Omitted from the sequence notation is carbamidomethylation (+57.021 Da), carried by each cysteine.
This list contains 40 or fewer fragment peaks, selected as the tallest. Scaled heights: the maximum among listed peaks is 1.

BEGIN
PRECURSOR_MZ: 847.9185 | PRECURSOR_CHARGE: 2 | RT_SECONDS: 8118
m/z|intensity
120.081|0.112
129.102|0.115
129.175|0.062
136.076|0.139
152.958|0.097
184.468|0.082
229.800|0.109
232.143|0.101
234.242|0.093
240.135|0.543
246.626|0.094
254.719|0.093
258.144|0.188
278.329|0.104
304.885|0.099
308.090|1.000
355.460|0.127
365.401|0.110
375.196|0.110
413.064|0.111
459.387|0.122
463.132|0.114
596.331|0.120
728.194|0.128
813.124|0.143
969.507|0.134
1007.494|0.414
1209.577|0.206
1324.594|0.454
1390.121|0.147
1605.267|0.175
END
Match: ASVIDTTGEFEAVAER
Probability: 85%
Not ruled out: something else, 15%
Observed mass: 1693.822 Da
Fragment matches: F immonium at 120.081 | b3-H2O at 240.135 | b3 at 258.144 | y3 at 375.196 | y9 at 1007.494 | y11 at 1209.577 | y12 at 1324.594

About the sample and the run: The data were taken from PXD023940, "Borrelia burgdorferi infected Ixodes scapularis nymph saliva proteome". The sample: organism: Ixodes scapularis; material: saliva. Proteolysis was carried out with trypsin. The peptides were measured on Q Exactive.